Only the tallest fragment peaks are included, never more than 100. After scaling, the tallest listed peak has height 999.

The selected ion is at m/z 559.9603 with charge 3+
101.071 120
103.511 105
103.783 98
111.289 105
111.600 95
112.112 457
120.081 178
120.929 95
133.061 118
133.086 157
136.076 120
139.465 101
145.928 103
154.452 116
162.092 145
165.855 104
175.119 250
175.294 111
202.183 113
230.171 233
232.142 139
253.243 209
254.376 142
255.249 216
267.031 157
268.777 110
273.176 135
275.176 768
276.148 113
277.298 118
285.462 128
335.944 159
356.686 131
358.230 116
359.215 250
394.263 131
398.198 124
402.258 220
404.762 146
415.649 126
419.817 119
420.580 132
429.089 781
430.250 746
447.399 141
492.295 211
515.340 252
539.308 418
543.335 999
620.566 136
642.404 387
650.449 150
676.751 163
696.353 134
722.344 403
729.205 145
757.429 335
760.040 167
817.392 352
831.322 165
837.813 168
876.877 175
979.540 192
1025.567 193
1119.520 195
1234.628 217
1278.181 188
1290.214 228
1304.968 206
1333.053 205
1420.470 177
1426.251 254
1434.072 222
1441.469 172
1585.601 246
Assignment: (+229.16)-EALVDQADDFIGR (almost certain, 99%)
Modified residues: a TMT 6/10/11-plex tag on the N-terminus | Cleavages seen: 9 of 12 | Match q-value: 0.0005 | Stretches of unproven order: Q6-A7, F10-I11
Marked peaks:
m/z 101.071: imm(Q)
m/z 120.081: imm(F)
m/z 175.119: y1
m/z 230.171: cleaved tag
m/z 232.142: y2
m/z 359.215: b1
m/z 402.258: a2
m/z 430.250: b2
m/z 492.295: y4
m/z 515.340: a3
m/z 543.335: b3
m/z 642.404: b4
m/z 722.344: y6
m/z 757.429: b5

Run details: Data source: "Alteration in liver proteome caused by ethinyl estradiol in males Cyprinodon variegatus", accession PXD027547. The specimen is from Cyprinodon variegatus. Recorded for this sample: run type: fraction series; material: liver; sex: male; TMT mix: 5 ethinyl estradiol 100 ng/L pools and 5 solvent control (DMSO) pools; time: 7 days exposure. Digestion protease: trypsin. MS/MS acquired on LTQ Orbitrap Elite.